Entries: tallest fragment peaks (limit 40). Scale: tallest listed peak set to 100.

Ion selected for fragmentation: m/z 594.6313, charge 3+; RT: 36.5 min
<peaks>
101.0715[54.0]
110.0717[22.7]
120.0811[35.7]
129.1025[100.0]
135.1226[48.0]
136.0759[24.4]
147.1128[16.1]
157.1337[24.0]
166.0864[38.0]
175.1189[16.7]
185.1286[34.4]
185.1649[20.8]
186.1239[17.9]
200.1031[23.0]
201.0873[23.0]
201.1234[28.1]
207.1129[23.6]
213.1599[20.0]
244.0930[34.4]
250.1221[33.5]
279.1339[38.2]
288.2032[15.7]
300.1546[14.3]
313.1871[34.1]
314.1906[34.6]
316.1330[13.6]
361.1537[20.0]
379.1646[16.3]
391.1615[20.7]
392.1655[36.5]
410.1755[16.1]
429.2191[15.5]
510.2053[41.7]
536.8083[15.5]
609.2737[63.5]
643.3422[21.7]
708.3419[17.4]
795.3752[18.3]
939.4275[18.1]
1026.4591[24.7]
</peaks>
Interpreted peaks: 129.1025 -> y1-H2O, 609.2737 -> y5, 510.2053 -> y4, 250.1221 -> y2, 1026.4591 -> y10, 643.3422 -> b6, 361.1537 -> y3-H2O, 795.3752 -> y7, 939.4275 -> y9, 708.3419 -> y6, 379.1646 -> y3, 147.1128 -> y1
Sequences that fit:
1) LKETNGLSGSSVVMECK 0.99
Modifications: none
Precursor error: +1.2 ppm
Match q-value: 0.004
Protein: Titin (Ttn, A2ASS6)
Residues: 8576-8592

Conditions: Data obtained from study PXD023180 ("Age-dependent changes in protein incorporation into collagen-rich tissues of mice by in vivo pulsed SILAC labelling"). The sample was obtained from Mus musculus. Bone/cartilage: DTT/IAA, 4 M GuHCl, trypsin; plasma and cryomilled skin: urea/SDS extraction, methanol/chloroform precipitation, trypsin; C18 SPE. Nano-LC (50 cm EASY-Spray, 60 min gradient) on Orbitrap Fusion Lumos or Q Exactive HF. Experimental condition: treatment: pulsed SILAC heavy lysine diet. The protease here was trypsin. The data were collected using HCD fragmentation.